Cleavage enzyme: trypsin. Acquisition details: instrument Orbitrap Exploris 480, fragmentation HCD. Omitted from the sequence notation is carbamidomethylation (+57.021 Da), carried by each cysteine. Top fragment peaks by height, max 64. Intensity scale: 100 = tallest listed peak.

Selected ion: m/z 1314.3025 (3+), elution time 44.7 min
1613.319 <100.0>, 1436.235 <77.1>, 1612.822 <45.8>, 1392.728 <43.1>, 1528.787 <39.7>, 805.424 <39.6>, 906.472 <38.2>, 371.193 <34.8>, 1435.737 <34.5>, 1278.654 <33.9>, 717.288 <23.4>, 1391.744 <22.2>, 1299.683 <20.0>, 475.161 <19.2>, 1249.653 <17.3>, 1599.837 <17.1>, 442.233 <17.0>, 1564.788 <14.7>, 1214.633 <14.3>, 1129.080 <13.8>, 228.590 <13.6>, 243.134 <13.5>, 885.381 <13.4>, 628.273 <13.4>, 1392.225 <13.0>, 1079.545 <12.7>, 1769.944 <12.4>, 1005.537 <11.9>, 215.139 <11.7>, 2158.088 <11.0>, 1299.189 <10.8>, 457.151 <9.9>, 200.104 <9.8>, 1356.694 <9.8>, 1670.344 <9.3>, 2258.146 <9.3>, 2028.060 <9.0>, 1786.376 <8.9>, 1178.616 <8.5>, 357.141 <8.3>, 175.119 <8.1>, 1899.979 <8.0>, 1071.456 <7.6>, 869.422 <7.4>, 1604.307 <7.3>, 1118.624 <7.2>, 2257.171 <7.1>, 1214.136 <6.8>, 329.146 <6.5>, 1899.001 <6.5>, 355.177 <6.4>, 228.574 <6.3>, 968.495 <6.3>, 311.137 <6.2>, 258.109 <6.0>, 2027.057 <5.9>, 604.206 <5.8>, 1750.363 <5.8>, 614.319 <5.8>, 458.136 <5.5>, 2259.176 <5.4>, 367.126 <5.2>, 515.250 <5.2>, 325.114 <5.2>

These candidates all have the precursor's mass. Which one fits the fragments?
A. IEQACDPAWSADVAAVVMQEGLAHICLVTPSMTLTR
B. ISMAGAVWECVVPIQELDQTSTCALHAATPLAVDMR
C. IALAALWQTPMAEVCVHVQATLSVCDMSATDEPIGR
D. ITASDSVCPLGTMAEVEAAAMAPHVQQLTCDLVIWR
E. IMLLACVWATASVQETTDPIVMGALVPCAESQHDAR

A: IEQACDPAWSADVAAVVMQEGLAHICLVTPSMTLTR.

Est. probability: 99%
Peak identities:
- y1, 175.119
- QA internal, 200.104
- a2, 215.139
- b2, 243.134
- EQ internal, 258.109
- EQA-H2O internal, 311.137
- EQA internal, 329.146
- PAW internal, 355.177
- b3, 371.193
- b4, 442.233
- QACD internal, 475.161
- PAWSAD internal, 628.273
- b6, 717.288
- y7, 805.424
- b8, 885.381
- y8, 906.472
- y9, 1005.537
- b9, 1071.456
- y19++, 1079.545
- y10, 1118.624
- y20++, 1129.080
- y21++, 1178.616
- y22++, 1214.136
- y22++ iso1, 1214.633
- y23++, 1249.653
- y11, 1278.654
- y24++, 1299.189
- y24++ iso1, 1299.683
- y25++, 1356.694
- y12, 1391.744
- y26++, 1392.225
- y27++, 1435.737
- y27++ iso1, 1436.235
- y13, 1528.787
- y14, 1599.837
- y30-NH3++, 1604.307
- y30++, 1612.822
- y30++ iso1, 1613.319
- y31++, 1670.344
- y32++, 1750.363
- y16, 1769.944
- y17, 1899.001
- y18, 2027.057
- y18 iso1, 2028.060
- y19, 2158.088
- y20, 2257.171